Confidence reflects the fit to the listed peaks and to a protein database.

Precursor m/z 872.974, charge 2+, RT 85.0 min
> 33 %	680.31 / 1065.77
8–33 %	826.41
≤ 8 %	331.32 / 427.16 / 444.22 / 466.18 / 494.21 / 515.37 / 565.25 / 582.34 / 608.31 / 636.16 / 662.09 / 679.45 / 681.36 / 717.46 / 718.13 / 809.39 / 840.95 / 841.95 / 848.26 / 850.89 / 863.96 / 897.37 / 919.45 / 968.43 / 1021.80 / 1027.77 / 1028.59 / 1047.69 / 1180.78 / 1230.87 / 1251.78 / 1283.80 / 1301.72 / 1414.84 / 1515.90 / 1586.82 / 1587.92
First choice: [TMT6plex]-TYADPAAPLTAPATR, confident
Modifications: a TMT 6/10/11-plex tag on the N-terminus; Elemental formula: C75[13C]4H126N19[15N]O24; Calculated mass: 1743.9358 Da; Share of listed intensity explained: 84%; Backbone bonds with an ion: 6 of 14; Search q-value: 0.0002; Protein's organism: Paratrimastix pyriformis; Precursor neutral mass: 1743.933 Da; Stretches of unproven order: P5-A7, P8-A11, P12-R15
Ions assigned:
331.32,b1
444.22,y4
494.21,b2
565.25,b3
680.31,b4
681.36,b4 isotope
826.41,y8
863.96,precursor-H2O²⁺
919.45,b7
1065.77,y11
1180.78,y12
1251.78,y13
1301.72,b11
1414.84,y14

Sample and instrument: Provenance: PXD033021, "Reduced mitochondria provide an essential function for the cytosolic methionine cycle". Sample organism: Paratrimastix pyriformis. Protein cleavage by trypsin. Fragment spectra were generated by CID and measured on Orbitrap Fusion. Fragments were measured at unit resolution, so match them within 0.5 m/z.